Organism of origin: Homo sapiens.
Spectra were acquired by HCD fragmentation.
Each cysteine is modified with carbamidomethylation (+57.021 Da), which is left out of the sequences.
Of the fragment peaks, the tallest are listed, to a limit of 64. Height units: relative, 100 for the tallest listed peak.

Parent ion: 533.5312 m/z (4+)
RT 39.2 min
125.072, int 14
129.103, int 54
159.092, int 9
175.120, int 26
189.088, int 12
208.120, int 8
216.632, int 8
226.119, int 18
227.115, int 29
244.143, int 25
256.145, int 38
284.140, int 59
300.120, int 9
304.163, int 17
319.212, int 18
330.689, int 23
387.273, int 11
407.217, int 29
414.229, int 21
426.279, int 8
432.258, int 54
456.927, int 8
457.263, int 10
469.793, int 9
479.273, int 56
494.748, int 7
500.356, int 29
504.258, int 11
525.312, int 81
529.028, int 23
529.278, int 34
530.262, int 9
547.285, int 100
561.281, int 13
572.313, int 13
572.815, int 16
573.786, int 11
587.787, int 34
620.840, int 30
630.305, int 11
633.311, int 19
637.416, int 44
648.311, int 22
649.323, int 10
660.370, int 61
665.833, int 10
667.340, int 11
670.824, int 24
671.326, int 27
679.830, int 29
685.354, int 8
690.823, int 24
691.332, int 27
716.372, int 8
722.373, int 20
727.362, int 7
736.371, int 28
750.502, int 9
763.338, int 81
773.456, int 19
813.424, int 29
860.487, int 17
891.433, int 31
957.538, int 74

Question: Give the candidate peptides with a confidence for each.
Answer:
#1 SRPYGSDKPWPSLLDKER 99%

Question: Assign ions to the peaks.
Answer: 159.092: imm(W), 175.120: y1, 208.120: y3-NH3^2+, 216.632: y3^2+, 227.115: b2-NH3, 244.143: b2, 256.145: internal-PW-CO, 284.140: internal-PW, 304.163: y2, 330.689: y5^2+, 414.229: y10^3+, 432.258: y3, 456.927: y11^3+, 457.263: y11^3+ isotope, 479.273: y8^2+, 494.748: b9^2+, 504.258: b4, 529.028: p-H2O^4+, 529.278: p-NH3^4+, 530.262: y4-NH3, 547.285: y4, 561.281: b5, 572.313: y9^2+, 572.815: y9^2+ isotope, 587.787: b10^2+, 620.840: y10^2+, 630.305: b6-H2O, 648.311: b6, 660.370: y5, 670.824: b12-H2O^2+, 671.326: b12-H2O^2+ isotope, 679.830: b12^2+, 727.362: b13-H2O^2+, 736.371: b13^2+, 763.338: b7, 773.456: y6, 860.487: y7, 891.433: b8, 957.538: y8

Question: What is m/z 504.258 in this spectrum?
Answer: m/z 504.258 is assigned as b4, that is, the first 4 residues (SRPY), charge 1+.

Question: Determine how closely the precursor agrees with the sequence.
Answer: Calculated m/z: 533.5287; error: +4.6 ppm.